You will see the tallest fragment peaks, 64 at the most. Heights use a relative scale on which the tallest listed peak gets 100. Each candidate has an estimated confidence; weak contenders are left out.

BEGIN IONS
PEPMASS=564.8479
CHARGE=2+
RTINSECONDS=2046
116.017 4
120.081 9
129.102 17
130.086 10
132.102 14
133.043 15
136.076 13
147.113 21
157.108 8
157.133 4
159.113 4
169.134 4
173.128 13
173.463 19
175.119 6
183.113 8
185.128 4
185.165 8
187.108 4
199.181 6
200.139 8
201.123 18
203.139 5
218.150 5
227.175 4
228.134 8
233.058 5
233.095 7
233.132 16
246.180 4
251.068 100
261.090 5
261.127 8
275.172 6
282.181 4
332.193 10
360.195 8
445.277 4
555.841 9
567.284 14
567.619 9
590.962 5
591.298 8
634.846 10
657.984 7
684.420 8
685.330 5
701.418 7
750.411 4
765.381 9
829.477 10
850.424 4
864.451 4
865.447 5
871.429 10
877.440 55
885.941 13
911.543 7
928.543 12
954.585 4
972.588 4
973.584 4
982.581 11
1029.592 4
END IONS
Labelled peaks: y_1 at 147.11, y_2 at 218.15, y_3 at 275.17, y_4 at 332.19, y_5 at 445.28, y_10 at 972.59, b_6 at 684.42, b_9 at 911.54, b_10 at 982.58, y_1-H2O at 129.10, y_1-NH3 at 130.09, y_2-H2O at 200.14, y_2-NH3 at 201.12, a_10 at 954.59, precursor-H2O++ at 555.84, F immonium at 120.08, y_10 isotope at 973.58
Sequence: RPFVAILGGAK (99%)
PTMs: none | Chemical formula: C53H89N15O12 | Error: -0.2 ppm | Bond coverage: 6 of 10

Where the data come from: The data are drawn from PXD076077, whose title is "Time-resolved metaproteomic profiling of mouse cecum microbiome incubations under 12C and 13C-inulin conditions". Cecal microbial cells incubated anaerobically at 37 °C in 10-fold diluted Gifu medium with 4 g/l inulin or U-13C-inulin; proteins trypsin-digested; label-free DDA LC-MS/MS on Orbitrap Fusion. Digestion of the proteins employed trypsin. The peptide ions were fragmented by HCD; the mass spectrometer was Orbitrap Fusion.